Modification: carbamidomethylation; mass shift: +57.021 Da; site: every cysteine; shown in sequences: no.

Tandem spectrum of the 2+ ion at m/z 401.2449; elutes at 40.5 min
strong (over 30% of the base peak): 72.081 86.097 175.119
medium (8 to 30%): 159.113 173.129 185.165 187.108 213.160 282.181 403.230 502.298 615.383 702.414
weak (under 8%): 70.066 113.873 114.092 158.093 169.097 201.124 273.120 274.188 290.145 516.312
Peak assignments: y1+ (175.119), y2+ (290.145), y3+ (403.230), y4+ (502.298), y5+ (615.383), y6+ (702.414), b2+ (187.108), y1-NH3+ (158.093), y2-NH3+ (273.120), b2-H2O+ (169.097), b3-H2O+ (282.181), a2+ (159.113), int. SL-CO (173.129), int. LV-CO (185.165), int. SL (201.124), int. LV (213.160), imm. V (72.081), imm. L/I (86.097)
Peptide: VSLVLDR - 99%
PTMs: none
Chemical formula: C35H64N10O11
Calculated monoisotopic mass: 800.4756 Da
Bond coverage: 6 of 6
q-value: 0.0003
Stretches of unproven order: none

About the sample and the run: The sample was obtained from Microbacterium sp. Sample conditions: strain: HG3. Proteins were subjected to digestion with trypsin. Source instrument: Q Exactive HF.